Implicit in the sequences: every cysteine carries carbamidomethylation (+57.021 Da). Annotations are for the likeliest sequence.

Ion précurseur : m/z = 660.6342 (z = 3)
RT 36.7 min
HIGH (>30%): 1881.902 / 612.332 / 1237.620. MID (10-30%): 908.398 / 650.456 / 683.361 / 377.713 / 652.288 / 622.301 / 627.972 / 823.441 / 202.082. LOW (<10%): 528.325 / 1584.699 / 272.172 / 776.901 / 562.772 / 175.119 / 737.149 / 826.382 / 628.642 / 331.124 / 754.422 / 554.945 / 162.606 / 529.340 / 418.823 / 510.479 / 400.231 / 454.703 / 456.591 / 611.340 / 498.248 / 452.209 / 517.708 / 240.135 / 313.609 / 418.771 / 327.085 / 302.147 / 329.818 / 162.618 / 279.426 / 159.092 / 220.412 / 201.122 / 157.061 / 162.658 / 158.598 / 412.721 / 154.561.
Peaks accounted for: 159.092 -> W immonium, 175.119 -> y1, 202.082 -> b2, 272.172 -> y2, 331.124 -> b3, 377.713 -> y6²⁺, 400.231 -> y3, 452.209 -> y7-H2O²⁺, 498.248 -> y9-H3PO4²⁺, 528.325 -> y4, 562.772 -> y10-H3PO4²⁺, 627.972 -> prec-H3PO4³⁺, 683.361 -> y12-H3PO4²⁺, 754.422 -> y6, 823.441 -> y7-H3PO4, 1237.620 -> y11-H3PO4
Interpretation: SNEWKLEGDS[+79.9663]PEKQPR
Chance of being right: 0.99
Mods: phosphorylation on S10
Matched intensity: 34%
Measured neutral mass: 1978.881 Da
Order not shown by the fragments: S1-N2, W4-S10, P11-E12

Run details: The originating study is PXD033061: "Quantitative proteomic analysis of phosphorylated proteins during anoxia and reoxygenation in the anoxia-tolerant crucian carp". The sample was prepared from Carassius carassius. Sample details: material: brain; extract: phosphopeptides (TiO2 enrichment). The digestion used trypsin. The instrument in this experiment was Q Exactive.